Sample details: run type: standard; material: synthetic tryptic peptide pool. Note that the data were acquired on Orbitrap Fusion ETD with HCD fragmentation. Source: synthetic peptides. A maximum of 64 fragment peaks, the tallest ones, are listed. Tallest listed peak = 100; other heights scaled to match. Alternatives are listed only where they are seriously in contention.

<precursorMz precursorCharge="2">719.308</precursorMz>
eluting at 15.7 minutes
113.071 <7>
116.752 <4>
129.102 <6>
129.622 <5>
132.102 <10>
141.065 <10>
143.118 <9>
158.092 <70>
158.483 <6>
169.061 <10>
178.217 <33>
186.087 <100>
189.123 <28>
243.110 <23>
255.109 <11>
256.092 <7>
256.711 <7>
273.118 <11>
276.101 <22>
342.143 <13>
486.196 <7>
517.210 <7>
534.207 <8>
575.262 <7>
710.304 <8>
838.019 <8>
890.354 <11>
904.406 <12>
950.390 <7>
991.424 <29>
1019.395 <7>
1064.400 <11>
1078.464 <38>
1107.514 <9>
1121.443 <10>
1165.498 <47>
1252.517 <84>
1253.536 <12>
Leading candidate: NASSSSSSHSSTEGL (prob. 99%)
Monoisotopic mass: 1436.6015 Da
Bonds covered: 8 of 14
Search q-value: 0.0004
Ion assignments:
132.102 → y1
189.123 → y2
904.406 → y9
991.424 → y10
1078.464 → y11
1165.498 → y12
1252.517 → y13
186.087 → b2
273.118 → b3
534.207 → b6
1019.395 → b11
575.262 → y6-H2O
169.061 → b2-NH3
255.109 → b3-H2O
256.092 → b3-NH3
342.143 → b4-H2O
158.092 → a2
710.304 → p-H2O++
1253.536 → y13 isotope